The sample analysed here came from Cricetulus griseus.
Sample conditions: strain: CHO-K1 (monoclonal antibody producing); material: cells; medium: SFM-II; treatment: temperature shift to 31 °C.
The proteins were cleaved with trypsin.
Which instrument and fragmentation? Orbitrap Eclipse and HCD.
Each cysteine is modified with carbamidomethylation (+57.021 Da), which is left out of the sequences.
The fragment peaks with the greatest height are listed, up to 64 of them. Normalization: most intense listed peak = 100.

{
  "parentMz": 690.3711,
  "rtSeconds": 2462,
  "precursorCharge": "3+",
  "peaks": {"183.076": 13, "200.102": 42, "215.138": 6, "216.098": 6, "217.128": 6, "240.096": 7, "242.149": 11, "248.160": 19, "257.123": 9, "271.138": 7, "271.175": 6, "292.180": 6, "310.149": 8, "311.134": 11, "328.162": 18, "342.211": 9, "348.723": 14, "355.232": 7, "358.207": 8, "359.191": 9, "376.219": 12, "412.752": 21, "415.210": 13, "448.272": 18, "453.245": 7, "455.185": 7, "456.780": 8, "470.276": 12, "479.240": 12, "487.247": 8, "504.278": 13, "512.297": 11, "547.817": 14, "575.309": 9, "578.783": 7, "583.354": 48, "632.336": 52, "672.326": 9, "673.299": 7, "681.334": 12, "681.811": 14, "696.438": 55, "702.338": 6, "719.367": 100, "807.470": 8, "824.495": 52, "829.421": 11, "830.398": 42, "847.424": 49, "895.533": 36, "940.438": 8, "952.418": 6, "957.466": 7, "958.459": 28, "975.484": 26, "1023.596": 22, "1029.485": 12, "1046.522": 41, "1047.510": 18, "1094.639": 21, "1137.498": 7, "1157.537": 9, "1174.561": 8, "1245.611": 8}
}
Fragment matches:
y2 +TK	248.160
y3 +Q	376.219
y4 +Q	504.278
y5 +A	575.309
y6 +G	632.336
y7 +S	719.367
y8 +Q	847.424
y9 +Q	975.484
y10 +A	1046.522
y11 +Q	1174.561
y12 +A	1245.611
b3 +KAA	271.175
b4 +A	342.211
b5 +Q	470.276
b6 +L	583.354
b6^2	292.180
b7 +L	696.438
b7^2	348.723
b8 +Q	824.495
b8^2	412.752
b9 +A	895.533
b9^2	448.272
b10 +Q	1023.596
b10^2	512.297
b11 +A	1094.639
b11^2	547.817
y3-18	358.207
y3-17	359.191
y4-17	487.247
y7-17	702.338
y8-18	829.421
y8-17	830.398
y8-18^2	415.210
y9-18	957.466
y9-17	958.459
y9-18^2	479.240
y10-17	1029.485
y11-17	1157.537
y11-18^2	578.783
b5-17	453.245
b8-17	807.470
int AQ	200.102
int QS	216.098
int QL	242.149
int QQ	257.123
int AAQ	271.138
int QAQ	328.162
int QLL	355.232
Putative peptide: KAAAQLLQAQAQQSGAQQTK
Conf.: 0.99
Calculated mass: 2068.1025 Da
Precursor mass error: -5.3 ppm
Explained intensity: 87%
Backbone bonds with an ion: 16 of 19
Precursor neutral mass: 2068.091 Da